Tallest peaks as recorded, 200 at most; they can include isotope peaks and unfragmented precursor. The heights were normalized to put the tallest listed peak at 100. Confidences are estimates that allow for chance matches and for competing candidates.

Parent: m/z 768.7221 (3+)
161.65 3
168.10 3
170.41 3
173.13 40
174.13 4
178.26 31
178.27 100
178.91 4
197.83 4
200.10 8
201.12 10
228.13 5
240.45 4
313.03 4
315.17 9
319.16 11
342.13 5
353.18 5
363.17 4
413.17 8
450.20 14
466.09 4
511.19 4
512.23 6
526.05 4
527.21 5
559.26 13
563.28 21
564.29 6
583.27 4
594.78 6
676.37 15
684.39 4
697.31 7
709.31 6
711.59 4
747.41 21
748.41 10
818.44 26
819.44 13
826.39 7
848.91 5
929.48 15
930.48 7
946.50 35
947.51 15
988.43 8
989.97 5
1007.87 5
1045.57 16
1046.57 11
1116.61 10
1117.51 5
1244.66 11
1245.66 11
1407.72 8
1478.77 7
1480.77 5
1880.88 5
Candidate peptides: no peptide assigned

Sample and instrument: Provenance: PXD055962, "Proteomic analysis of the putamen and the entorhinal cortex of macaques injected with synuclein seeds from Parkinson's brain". Sample details: organism: Papio (baboon). Proteins were subjected to digestion with trypsin. Spectra were acquired by HCD fragmentation; the instrument was Orbitrap Fusion Lumos.